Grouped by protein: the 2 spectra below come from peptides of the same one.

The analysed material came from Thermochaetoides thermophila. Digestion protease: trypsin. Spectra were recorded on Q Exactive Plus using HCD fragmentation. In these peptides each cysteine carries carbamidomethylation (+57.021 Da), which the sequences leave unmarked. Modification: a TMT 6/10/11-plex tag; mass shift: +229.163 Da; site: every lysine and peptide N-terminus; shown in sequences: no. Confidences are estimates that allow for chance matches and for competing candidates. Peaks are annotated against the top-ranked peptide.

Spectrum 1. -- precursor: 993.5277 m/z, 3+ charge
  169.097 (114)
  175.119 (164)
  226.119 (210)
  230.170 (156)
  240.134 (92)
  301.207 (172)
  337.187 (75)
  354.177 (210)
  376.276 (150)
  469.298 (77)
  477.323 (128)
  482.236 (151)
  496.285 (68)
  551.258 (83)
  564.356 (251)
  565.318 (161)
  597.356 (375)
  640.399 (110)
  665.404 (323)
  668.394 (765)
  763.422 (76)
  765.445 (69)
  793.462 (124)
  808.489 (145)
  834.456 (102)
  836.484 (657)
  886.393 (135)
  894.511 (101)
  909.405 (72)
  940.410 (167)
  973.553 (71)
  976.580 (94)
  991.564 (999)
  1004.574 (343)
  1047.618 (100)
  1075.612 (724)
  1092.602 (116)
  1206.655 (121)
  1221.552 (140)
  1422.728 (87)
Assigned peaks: {"169.10": "internal PA", "226.12": "internal PQ", "230.17": "cleaved tag", "240.13": "internal APA", "301.21": "b1", "337.19": "internal APAP", "354.18": "internal PQQ", "376.28": "y1", "469.30": "b3", "477.32": "y2", "482.24": "internal PQQQ", "496.29": "y7++", "564.36": "y3", "597.36": "b4", "640.40": "a5", "665.40": "y4", "668.39": "b5", "765.45": "b6", "793.46": "y5", "808.49": "a7", "836.48": "b7", "894.51": "y6", "973.55": "y7-H2O", "976.58": "a9", "991.56": "y7", "1004.57": "b9", "1047.62": "a10", "1075.61": "b10", "1092.60": "y8", "1206.66": "y9", "1422.73": "y11"}
Candidate sequences:
  APAQAPAPAAPQQQSENTPTQTSTK	firm, 99%

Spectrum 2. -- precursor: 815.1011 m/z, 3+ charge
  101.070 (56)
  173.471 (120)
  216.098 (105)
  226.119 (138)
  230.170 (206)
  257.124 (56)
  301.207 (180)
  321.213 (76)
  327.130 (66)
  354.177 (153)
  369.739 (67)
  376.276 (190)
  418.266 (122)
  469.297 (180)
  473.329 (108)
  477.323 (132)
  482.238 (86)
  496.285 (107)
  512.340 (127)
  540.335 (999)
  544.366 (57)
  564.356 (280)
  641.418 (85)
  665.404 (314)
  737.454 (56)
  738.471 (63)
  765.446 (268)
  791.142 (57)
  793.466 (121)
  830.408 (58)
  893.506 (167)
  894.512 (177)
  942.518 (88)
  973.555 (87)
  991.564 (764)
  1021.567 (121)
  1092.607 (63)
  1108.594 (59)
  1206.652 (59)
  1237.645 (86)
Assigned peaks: {"101.07": "imm Q", "216.10": "internal QS", "226.12": "internal PQ", "230.17": "cleaved tag", "257.12": "internal QQ", "301.21": "b1", "354.18": "internal PQQ", "376.28": "y1", "469.30": "b3", "477.32": "y2", "482.24": "internal PQQQ", "496.29": "y7++", "512.34": "a4", "540.34": "b4", "564.36": "y3", "665.40": "y4", "737.45": "a6", "765.45": "b6", "793.47": "y5", "893.51": "b7", "894.51": "y6", "973.56": "y7-H2O", "991.56": "y7", "1021.57": "b8", "1092.61": "y8", "1108.59": "b9", "1206.65": "y9", "1237.65": "b10"}
Candidate sequences:
  APAAPQQQSENTPTQTSTK	firm, 99%

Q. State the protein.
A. Uncharacterized protein (CTHT_0025970, G0S697, Chaetomium thermophilum).

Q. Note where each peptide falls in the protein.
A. APAQAPAPAAPQQQSENTPTQTSTK (346-370), APAAPQQQSENTPTQTSTK (352-370).

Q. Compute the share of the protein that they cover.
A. The peptides include 25 of the 530 residues of the protein (5%).